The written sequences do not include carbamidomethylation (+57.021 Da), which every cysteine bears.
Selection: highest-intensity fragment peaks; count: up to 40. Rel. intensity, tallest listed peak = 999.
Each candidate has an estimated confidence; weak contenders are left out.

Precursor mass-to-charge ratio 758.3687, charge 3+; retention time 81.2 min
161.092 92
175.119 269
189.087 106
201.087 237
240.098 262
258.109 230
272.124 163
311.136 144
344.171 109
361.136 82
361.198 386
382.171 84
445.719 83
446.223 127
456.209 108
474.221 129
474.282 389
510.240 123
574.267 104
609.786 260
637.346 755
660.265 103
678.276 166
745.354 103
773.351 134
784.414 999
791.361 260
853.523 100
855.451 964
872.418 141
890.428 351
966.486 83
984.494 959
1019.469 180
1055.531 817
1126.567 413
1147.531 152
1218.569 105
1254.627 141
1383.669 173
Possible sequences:
1) TSDGLGM(+15.99)LVEQAAEAFYIWR (0.99)
Molecular formula: C102H153N25O32S | Monoisotopic mass: 2272.0834 Da | Error: +0.4 ppm | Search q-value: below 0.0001 | Source protein: Shikimate dehydrogenase (NADP(+)) (aroE, Q0K6Y5) | Position in protein: 253-272 | Taxon: Cupriavidus necator
Fragment ions:
175.119 y(1) +R
361.198 y(2) +W
474.282 y(3) +I
637.346 y(4) +Y
784.414 y(5) +F
855.451 y(6) +A
984.494 y(7) +E
1055.531 y(8) +A
1126.567 y(9) +A
1254.627 y(10) +Q
1383.669 y(11) +E
189.087 b(2) +TS
361.136 b(4) +DG
474.221 b(5) +L
678.276 b(7) +GM(+15.99)
791.361 b(8) +L
890.428 b(9) +V
1019.469 b(10) +E
1147.531 b(11) +Q
1218.569 b(12) +A
344.171 y(2)-NH3
966.486 y(7)-H2O
456.209 b(5)-H2O
660.265 b(7)-H2O
773.351 b(8)-H2O
872.418 b(9)-H2O
161.092 a(2)
446.223 a(5)
201.087 int AE
240.098 int EQ-H2O
258.109 int EQ
272.124 int AAE

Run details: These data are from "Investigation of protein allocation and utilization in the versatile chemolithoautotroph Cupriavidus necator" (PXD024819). The sample material stems from Cupriavidus necator H16. Experimental condition: strain: H16 (DSM 428); genome: GCA_000009285.2; material: whole cells; setting: chemostat steady state; medium: minimal medium, ammonium limitation (fructose carbon source); dilution rate: 0.20 per hour. Digestion was done with trypsin. Fragmentation by HCD; spectra measured on Q Exactive HF.